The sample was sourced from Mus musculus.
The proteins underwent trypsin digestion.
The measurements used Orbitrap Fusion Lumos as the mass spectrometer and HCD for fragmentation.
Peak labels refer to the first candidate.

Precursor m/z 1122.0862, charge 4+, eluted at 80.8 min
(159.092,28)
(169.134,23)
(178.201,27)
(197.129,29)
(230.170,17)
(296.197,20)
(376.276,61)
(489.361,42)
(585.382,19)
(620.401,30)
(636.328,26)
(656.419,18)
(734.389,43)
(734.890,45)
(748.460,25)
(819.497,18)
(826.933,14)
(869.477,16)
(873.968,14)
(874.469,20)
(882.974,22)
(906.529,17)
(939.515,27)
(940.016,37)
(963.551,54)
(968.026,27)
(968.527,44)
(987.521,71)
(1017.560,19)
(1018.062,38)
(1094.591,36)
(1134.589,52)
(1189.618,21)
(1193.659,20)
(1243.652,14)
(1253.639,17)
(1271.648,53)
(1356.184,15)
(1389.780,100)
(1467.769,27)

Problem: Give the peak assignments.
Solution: 1389.780 y11, 987.521 b7, 376.276 y1, 963.551 y7, 1271.648 b9, 1134.589 b8, 734.890 b11²⁺ isotope, 968.527 b16²⁺ isotope, 734.389 b11²⁺, 489.361 y2, 1018.062 b17²⁺ isotope, 940.016 b15²⁺ isotope, 1094.591 y8, 620.401 y3, 197.129 internal PV, 159.092 immonium W, 939.515 b15²⁺, 968.026 b16²⁺, 1467.769 b11, 636.328 b9²⁺, 748.460 y4, 169.134 internal PV-CO, 882.974 b14²⁺, 1193.659 y9, 296.197 internal PVV, 874.469 b14-H2O²⁺ isotope, 585.382 b3, 1017.560 b17²⁺, 819.497 y5, 656.419 b4, 1253.639 b21²⁺, 230.170 whole tag, 906.529 y6, 873.968 b14-H2O²⁺, 1243.652 a9

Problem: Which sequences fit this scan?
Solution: [+229.1629]-ELLASEDFHPVPSIIGVNNDEFGWSIPVVMGSAQMIK[+229.1629]
Assignment confidence: 0.99